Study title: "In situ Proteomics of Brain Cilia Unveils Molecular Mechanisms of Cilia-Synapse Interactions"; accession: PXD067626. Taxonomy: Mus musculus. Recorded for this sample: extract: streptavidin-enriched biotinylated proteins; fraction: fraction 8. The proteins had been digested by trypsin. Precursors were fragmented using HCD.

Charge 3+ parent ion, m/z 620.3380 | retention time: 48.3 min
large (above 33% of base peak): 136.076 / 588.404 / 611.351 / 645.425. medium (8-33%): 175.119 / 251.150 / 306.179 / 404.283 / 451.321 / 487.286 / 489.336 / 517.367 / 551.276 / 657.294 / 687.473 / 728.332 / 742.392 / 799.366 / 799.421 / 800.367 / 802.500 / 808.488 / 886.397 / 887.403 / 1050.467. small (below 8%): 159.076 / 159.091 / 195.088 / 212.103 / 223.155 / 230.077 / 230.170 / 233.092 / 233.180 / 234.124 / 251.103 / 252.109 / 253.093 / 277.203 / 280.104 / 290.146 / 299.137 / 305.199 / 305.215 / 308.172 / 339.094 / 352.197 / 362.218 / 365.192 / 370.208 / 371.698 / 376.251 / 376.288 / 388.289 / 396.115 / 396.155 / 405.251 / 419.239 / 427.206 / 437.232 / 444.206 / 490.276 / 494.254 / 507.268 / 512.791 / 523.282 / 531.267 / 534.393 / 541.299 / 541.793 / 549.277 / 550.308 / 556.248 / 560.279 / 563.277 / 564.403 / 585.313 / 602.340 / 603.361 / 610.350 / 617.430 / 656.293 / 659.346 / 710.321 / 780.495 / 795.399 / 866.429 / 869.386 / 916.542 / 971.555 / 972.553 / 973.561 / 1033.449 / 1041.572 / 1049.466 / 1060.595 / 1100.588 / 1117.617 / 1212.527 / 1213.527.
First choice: [TMTpro]-ALVVDNGSGMC[Carbamidomethyl]K[TMTpro]
Chance of being right: 99%
Chemical formula: C66[13C]14H137N17[15N]4O24S2 | Mass error: -0.9 ppm | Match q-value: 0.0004 | Cleavage: one end was not made by the enzyme | Order taken from the database: none
Fragment ions: 451.321 is y(1); 611.351 is y(2); 306.179 is y(2)(2+); 742.392 is y(3); 371.698 is y(3)(2+); 376.251 is b(1); 489.336 is b(2); 588.404 is b(3); 687.473 is b(4); 802.500 is b(5); 916.542 is b(6); 973.561 is b(7); 1060.595 is b(8); 1117.617 is b(9); 1100.588 is b(9)-NH3; 305.215 is intact tag